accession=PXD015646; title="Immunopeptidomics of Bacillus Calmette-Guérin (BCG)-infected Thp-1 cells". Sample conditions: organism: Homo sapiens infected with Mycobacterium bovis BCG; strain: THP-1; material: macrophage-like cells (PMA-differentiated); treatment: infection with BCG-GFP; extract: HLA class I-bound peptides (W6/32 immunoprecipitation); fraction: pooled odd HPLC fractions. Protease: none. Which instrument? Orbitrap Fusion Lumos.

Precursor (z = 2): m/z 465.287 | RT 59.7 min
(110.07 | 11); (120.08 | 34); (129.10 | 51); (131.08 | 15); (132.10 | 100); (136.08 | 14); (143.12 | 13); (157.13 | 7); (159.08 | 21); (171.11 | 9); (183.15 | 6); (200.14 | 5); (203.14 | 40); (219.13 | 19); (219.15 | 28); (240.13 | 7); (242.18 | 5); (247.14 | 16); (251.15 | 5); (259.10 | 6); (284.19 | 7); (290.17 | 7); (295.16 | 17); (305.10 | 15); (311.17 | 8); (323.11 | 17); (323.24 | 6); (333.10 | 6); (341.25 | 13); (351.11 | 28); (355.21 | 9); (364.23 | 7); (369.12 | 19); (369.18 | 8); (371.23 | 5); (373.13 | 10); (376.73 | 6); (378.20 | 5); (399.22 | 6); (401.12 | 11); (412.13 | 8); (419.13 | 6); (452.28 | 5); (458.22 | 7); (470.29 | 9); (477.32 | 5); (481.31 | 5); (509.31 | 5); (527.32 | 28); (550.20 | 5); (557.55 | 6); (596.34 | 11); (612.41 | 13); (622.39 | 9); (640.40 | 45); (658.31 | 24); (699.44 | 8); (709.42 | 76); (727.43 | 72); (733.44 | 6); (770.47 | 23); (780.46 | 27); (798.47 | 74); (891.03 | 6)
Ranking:
- KLVEGLSAL, very strong
PTMs: none | Chemical formula: C42H76N10O13 | Intensity explained: 58% | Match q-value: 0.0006 | Protein: Thymidine phosphorylase (TYMP, P19971) | Residues: 222-230 | Observed mass: 928.559 Da
Labelled peaks: int(SA-CO) at 131.08 | y1 at 132.10 | int(GL-CO) at 143.12 | int(SA) at 159.08 | int(GL) at 171.11 | y2 at 203.14 | b2 at 242.18 | y3 at 290.17 | b3-H2O at 323.24 | b3 at 341.25 | b7-H2O++ at 355.21 | int(LVEG) at 399.22 | b4-H2O at 452.28 | b4 at 470.29 | b5-H2O at 509.31 | b5 at 527.32 | a6 at 612.41 | b6-H2O at 622.39 | b6 at 640.40 | a7 at 699.44 | b7-H2O at 709.42 | b7 at 727.43 | a8 at 770.47 | b8-H2O at 780.46 | b8 at 798.47